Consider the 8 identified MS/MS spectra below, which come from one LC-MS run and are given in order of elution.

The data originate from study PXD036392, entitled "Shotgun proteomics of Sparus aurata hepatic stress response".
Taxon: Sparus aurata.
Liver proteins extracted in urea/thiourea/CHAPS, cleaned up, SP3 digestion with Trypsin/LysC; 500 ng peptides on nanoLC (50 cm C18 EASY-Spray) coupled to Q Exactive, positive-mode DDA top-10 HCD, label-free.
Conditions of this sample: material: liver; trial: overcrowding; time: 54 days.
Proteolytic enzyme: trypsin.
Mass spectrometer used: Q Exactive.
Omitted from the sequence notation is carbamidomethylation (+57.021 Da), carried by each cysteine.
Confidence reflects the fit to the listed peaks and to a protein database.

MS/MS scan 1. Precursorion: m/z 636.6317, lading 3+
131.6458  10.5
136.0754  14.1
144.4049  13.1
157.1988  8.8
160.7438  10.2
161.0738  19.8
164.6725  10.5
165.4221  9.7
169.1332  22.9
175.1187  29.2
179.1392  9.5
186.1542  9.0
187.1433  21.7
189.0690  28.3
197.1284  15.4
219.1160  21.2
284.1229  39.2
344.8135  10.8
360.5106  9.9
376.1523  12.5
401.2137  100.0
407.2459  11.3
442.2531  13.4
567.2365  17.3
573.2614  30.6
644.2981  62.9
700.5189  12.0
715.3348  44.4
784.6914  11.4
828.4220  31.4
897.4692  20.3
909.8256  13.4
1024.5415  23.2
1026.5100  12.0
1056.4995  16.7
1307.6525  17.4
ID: GMEPADPDAPVLAAGDPER
Estimated confidence: firm, 99%
Formula: C80H126N22O30S
Calculated monoisotopic mass: 1906.8731 Da
Error: +0.1 ppm
Bonds covered: 9 of 18
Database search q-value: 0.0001
Fragment ions:
131.6458  10.5 <n/a>
136.0754  14.1 <n/a>
144.4049  13.1 <n/a>
157.1988  8.8 <n/a>
160.7438  10.2 <n/a>
161.0738  19.8 <a2>
164.6725  10.5 <n/a>
165.4221  9.7 <n/a>
169.1332  22.9 <int(PV-28)>
175.1187  29.2 <y1>
179.1392  9.5 <n/a>
186.1542  9.0 <n/a>
187.1433  21.7 <n/a>
189.0690  28.3 <b2>
197.1284  15.4 <int(PV)>
219.1160  21.2 <n/a>
284.1229  39.2 <int(PAD)>
344.8135  10.8 <n/a>
360.5106  9.9 <n/a>
376.1523  12.5 <n/a>
401.2137  100.0 <y3>
407.2459  11.3 <n/a>
442.2531  13.4 <n/a>
567.2365  17.3 <int(PADPDA)>
573.2614  30.6 <y5>
644.2981  62.9 <y6>
700.5189  12.0 <n/a>
715.3348  44.4 <y7>
784.6914  11.4 <n/a>
828.4220  31.4 <y8>
897.4692  20.3 <n/a>
909.8256  13.4 <n/a>
1024.5415  23.2 <y10>
1026.5100  12.0 <n/a>
1056.4995  16.7 <n/a>
1307.6525  17.4 <y13>

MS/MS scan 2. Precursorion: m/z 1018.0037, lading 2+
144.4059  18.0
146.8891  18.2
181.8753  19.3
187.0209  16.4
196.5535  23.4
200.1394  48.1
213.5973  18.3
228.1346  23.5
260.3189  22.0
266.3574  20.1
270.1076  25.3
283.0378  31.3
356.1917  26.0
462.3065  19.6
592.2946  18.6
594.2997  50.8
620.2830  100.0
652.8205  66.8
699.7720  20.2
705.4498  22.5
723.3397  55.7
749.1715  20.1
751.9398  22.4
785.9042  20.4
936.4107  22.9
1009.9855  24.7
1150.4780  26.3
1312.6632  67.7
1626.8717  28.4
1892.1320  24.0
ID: NIQLFDVRNPDEYQAGR
Estimated confidence: good, 90%
Formula: C88H135N27O29
Calculated monoisotopic mass: 2033.9919 Da
Error: +0.5 ppm
Bonds covered: 5 of 16
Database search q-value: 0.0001
Fragment ions:
144.4059  18.0 <n/a>
146.8891  18.2 <n/a>
181.8753  19.3 <n/a>
187.0209  16.4 <n/a>
196.5535  23.4 <n/a>
200.1394  48.1 <a2>
213.5973  18.3 <n/a>
228.1346  23.5 <b2>
260.3189  22.0 <n/a>
266.3574  20.1 <n/a>
270.1076  25.3 <n/a>
283.0378  31.3 <n/a>
356.1917  26.0 <b3>
462.3065  19.6 <n/a>
592.2946  18.6 <n/a>
594.2997  50.8 <y5>
620.2830  100.0 <n/a>
652.8205  66.8 <y11(2+)>
699.7720  20.2 <n/a>
705.4498  22.5 <n/a>
723.3397  55.7 <y6>
749.1715  20.1 <n/a>
751.9398  22.4 <n/a>
785.9042  20.4 <n/a>
936.4107  22.9 <n/a>
1009.9855  24.7 <n/a>
1150.4780  26.3 <n/a>
1312.6632  67.7 <b11>
1626.8717  28.4 <n/a>
1892.1320  24.0 <n/a>

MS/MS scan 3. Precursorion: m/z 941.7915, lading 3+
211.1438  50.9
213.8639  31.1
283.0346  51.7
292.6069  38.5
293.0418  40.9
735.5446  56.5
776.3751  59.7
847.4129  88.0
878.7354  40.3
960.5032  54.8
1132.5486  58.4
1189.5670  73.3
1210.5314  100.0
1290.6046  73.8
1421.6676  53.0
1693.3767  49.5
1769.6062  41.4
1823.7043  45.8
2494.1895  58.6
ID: ANSNLIHSEEDPILTGGDIAVNSEAEK
Estimated confidence: good, 90%
Formula: C118H191N33O47
Calculated monoisotopic mass: 2822.3570 Da
Error: -1.5 ppm
Bonds covered: 7 of 26
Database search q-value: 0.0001
Fragment ions:
211.1438  50.9 <int(PI)>
213.8639  31.1 <n/a>
283.0346  51.7 <n/a>
292.6069  38.5 <n/a>
293.0418  40.9 <n/a>
735.5446  56.5 <n/a>
776.3751  59.7 <y7>
847.4129  88.0 <y8>
878.7354  40.3 <n/a>
960.5032  54.8 <y9>
1132.5486  58.4 <y11>
1189.5670  73.3 <y12>
1210.5314  100.0 <b11>
1290.6046  73.8 <y13>
1421.6676  53.0 <n/a>
1693.3767  49.5 <n/a>
1769.6062  41.4 <n/a>
1823.7043  45.8 <n/a>
2494.1895  58.6 <n/a>

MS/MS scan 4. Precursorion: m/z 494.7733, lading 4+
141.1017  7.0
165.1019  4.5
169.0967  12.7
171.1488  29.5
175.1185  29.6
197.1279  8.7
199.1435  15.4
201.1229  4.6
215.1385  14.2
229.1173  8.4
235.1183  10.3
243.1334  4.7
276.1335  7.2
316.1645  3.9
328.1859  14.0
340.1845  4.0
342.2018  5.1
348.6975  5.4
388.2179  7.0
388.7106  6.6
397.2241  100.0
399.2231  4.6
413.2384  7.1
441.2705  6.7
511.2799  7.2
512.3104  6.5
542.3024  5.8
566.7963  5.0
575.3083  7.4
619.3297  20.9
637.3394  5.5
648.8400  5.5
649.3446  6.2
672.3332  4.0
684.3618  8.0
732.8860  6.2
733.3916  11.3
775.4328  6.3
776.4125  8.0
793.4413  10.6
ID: VVEIAPAFQLDPHLRDR
Estimated confidence: firm, 99%
Formula: C89H142N26O25
Calculated monoisotopic mass: 1975.0639 Da
Error: +0.1 ppm
Bonds covered: 11 of 16
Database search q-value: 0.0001
Fragment ions:
141.1017  7.0 <int(AP-28)>
165.1019  4.5 <n/a>
169.0967  12.7 <int(AP)>
171.1488  29.5 <a2>
175.1185  29.6 <y1>
197.1279  8.7 <n/a>
199.1435  15.4 <b2>
201.1229  4.6 <int(VE-28)>
215.1385  14.2 <int(EI-28)>
229.1173  8.4 <int(VE)>
235.1183  10.3 <int(PH)>
243.1334  4.7 <int(EI)>
276.1335  7.2 <int(FQ)>
316.1645  3.9 <int(PAF)>
328.1859  14.0 <b3>
340.1845  4.0 <y5-17(2+)>
342.2018  5.1 <int(VEI)>
348.6975  5.4 <y5(2+)>
388.2179  7.0 <y6-18(2+)>
388.7106  6.6 <y6-17(2+)>
397.2241  100.0 <y6(2+)>
399.2231  4.6 <n/a>
413.2384  7.1 <int(VEIA)>
441.2705  6.7 <b4>
511.2799  7.2 <y8(2+)>
512.3104  6.5 <b5>
542.3024  5.8 <y4-17>
566.7963  5.0 <y9-17(2+)>
575.3083  7.4 <y9(2+)>
619.3297  20.9 <int(PHLRD)>
637.3394  5.5 <n/a>
648.8400  5.5 <y10(2+)>
649.3446  6.2 <y10(2+)+i>
672.3332  4.0 <int(PAFQLD)>
684.3618  8.0 <y11(2+)>
732.8860  6.2 <y12(2+)>
733.3916  11.3 <n/a>
775.4328  6.3 <y6-18>
776.4125  8.0 <y6-17>
793.4413  10.6 <y6>

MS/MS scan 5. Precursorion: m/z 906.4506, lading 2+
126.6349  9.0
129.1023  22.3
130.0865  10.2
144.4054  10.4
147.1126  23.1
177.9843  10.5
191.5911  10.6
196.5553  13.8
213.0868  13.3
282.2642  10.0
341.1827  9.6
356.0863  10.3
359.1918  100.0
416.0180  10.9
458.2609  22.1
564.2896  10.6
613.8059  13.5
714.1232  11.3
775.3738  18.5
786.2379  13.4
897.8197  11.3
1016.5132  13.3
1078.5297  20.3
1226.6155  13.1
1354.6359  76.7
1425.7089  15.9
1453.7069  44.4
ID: SVGYRPDFVGFEVPDK
Estimated confidence: good, 90%
Formula: C84H122N20O25
Calculated monoisotopic mass: 1810.8890 Da
Error: -1.3 ppm
Bonds covered: 5 of 15
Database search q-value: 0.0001
Fragment ions:
126.6349  9.0 <n/a>
129.1023  22.3 <y1-18>
130.0865  10.2 <y1-17>
144.4054  10.4 <n/a>
147.1126  23.1 <y1>
177.9843  10.5 <n/a>
191.5911  10.6 <n/a>
196.5553  13.8 <n/a>
213.0868  13.3 <int(PD)>
282.2642  10.0 <n/a>
341.1827  9.6 <y3-18>
356.0863  10.3 <n/a>
359.1918  100.0 <y3>
416.0180  10.9 <n/a>
458.2609  22.1 <y4>
564.2896  10.6 <n/a>
613.8059  13.5 <n/a>
714.1232  11.3 <n/a>
775.3738  18.5 <b7>
786.2379  13.4 <n/a>
897.8197  11.3 <n/a>
1016.5132  13.3 <n/a>
1078.5297  20.3 <b10>
1226.6155  13.1 <n/a>
1354.6359  76.7 <b12>
1425.7089  15.9 <a13>
1453.7069  44.4 <b13>

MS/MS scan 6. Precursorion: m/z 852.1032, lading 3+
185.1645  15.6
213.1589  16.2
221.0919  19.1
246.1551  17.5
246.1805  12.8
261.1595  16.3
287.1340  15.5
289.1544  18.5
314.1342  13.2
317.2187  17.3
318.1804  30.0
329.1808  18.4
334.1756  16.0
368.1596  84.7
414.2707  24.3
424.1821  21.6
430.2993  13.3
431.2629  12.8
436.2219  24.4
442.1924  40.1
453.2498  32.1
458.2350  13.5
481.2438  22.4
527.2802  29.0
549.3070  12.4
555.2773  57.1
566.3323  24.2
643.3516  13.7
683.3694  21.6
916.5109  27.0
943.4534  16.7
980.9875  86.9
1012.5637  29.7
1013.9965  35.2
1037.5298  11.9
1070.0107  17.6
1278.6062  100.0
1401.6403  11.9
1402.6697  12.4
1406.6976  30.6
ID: YGFLLPESQIKPTCEETMLAVK
Estimated confidence: good, 90%
Formula: C115H184N26O35S2
Calculated monoisotopic mass: 2553.2859 Da
Error: +0.7 ppm
Bonds covered: 9 of 21
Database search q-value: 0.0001
Fragment ions:
185.1645  15.6 <n/a>
213.1589  16.2 <n/a>
221.0919  19.1 <b2>
246.1551  17.5 <n/a>
246.1805  12.8 <y2>
261.1595  16.3 <n/a>
287.1340  15.5 <n/a>
289.1544  18.5 <n/a>
314.1342  13.2 <int(PES)>
317.2187  17.3 <y3>
318.1804  30.0 <int(GFL)>
329.1808  18.4 <int(SQI)>
334.1756  16.0 <n/a>
368.1596  84.7 <b3>
414.2707  24.3 <n/a>
424.1821  21.6 <n/a>
430.2993  13.3 <y4>
431.2629  12.8 <int(GFLL)>
436.2219  24.4 <n/a>
442.1924  40.1 <int(PESQ)>
453.2498  32.1 <a4>
458.2350  13.5 <n/a>
481.2438  22.4 <b4>
527.2802  29.0 <n/a>
549.3070  12.4 <n/a>
555.2773  57.1 <int(PESQI)>
566.3323  24.2 <n/a>
643.3516  13.7 <n/a>
683.3694  21.6 <int(PESQIK)>
916.5109  27.0 <n/a>
943.4534  16.7 <n/a>
980.9875  86.9 <y17(2+)>
1012.5637  29.7 <n/a>
1013.9965  35.2 <n/a>
1037.5298  11.9 <y18(2+)>
1070.0107  17.6 <n/a>
1278.6062  100.0 <y11>
1401.6403  11.9 <n/a>
1402.6697  12.4 <n/a>
1406.6976  30.6 <y12>

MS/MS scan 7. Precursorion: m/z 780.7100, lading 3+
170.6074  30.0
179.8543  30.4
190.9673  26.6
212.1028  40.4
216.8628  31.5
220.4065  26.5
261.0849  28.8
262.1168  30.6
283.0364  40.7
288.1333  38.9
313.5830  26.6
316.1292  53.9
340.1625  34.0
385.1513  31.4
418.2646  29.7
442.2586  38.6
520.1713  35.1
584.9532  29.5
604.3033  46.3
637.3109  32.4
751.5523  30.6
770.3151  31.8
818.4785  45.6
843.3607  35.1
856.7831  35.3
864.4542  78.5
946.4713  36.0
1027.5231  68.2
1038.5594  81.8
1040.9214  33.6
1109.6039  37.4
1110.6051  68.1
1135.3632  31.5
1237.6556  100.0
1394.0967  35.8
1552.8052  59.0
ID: EGFDPNQVTDPLYFLDDRAK
Estimated confidence: good, 90%
Formula: C105H154N26O35
Calculated monoisotopic mass: 2339.1070 Da
Error: +0.5 ppm
Bonds covered: 6 of 19
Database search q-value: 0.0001
Fragment ions:
170.6074  30.0 <n/a>
179.8543  30.4 <n/a>
190.9673  26.6 <n/a>
212.1028  40.4 <n/a>
216.8628  31.5 <n/a>
220.4065  26.5 <n/a>
261.0849  28.8 <n/a>
262.1168  30.6 <n/a>
283.0364  40.7 <n/a>
288.1333  38.9 <n/a>
313.5830  26.6 <n/a>
316.1292  53.9 <b3-18>
340.1625  34.0 <int(PNQ)>
385.1513  31.4 <n/a>
418.2646  29.7 <n/a>
442.2586  38.6 <n/a>
520.1713  35.1 <n/a>
584.9532  29.5 <n/a>
604.3033  46.3 <y5>
637.3109  32.4 <n/a>
751.5523  30.6 <n/a>
770.3151  31.8 <b7-18>
818.4785  45.6 <n/a>
843.3607  35.1 <n/a>
856.7831  35.3 <n/a>
864.4542  78.5 <y7>
946.4713  36.0 <y16(2+)>
1027.5231  68.2 <y8>
1038.5594  81.8 <n/a>
1040.9214  33.6 <n/a>
1109.6039  37.4 <n/a>
1110.6051  68.1 <n/a>
1135.3632  31.5 <n/a>
1237.6556  100.0 <y10>
1394.0967  35.8 <n/a>
1552.8052  59.0 <y13>

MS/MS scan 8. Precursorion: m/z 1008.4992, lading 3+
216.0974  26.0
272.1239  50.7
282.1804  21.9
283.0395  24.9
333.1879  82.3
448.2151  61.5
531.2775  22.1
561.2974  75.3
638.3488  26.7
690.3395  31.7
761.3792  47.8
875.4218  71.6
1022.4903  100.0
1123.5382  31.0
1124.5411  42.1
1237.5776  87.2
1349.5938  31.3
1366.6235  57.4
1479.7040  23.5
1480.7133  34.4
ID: DGVTTTGTTTLQSPLALENTFNAELDASR
Estimated confidence: good, 90%
Formula: C127H207N35O50
Calculated monoisotopic mass: 3022.4731 Da
Error: +0.9 ppm
Bonds covered: 12 of 28
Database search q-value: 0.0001
Fragment ions:
216.0974  26.0 <y4-17(2+)>
272.1239  50.7 <b3>
282.1804  21.9 <int(PLA)>
283.0395  24.9 <n/a>
333.1879  82.3 <y3>
448.2151  61.5 <y4>
531.2775  22.1 <n/a>
561.2974  75.3 <y5>
638.3488  26.7 <int(PLALEN)>
690.3395  31.7 <y6>
761.3792  47.8 <y7>
875.4218  71.6 <y8>
1022.4903  100.0 <y9>
1123.5382  31.0 <y10>
1124.5411  42.1 <y10+i>
1237.5776  87.2 <y11>
1349.5938  31.3 <y12-17>
1366.6235  57.4 <y12>
1479.7040  23.5 <y13>
1480.7133  34.4 <y13+i>